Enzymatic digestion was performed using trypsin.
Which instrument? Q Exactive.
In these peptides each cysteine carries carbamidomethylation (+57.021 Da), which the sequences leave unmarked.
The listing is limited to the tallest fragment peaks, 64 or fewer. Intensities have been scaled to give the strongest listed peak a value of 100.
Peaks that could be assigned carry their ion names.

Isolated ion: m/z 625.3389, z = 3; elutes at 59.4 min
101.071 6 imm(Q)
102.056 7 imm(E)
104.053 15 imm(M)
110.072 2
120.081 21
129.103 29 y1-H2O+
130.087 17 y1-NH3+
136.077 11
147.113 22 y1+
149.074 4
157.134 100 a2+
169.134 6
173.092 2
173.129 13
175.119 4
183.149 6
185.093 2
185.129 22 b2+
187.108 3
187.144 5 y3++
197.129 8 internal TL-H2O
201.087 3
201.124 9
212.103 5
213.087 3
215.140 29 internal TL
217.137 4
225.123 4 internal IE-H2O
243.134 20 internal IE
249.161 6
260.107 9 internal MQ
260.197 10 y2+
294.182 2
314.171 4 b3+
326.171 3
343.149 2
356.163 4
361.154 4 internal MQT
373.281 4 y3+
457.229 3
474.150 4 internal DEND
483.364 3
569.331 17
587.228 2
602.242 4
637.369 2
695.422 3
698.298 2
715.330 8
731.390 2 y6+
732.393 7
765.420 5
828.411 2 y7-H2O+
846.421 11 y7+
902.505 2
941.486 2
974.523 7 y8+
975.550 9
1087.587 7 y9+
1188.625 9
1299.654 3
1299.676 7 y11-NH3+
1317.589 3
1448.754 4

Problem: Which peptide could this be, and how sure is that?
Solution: AIELMQTLKDENDLLK, probability 0.99

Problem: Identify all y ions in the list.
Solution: y1, y2, y3, y6, y7, y8 and y9.

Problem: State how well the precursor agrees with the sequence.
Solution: Expected m/z 625.3362; deviation +4.4 ppm.

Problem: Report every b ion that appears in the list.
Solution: b2 and b3.

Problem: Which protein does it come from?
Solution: Cell division protein ZapB (HMPREF9195_00958, A0AA87NSJ2, Treponema medium), residues 17 to 32.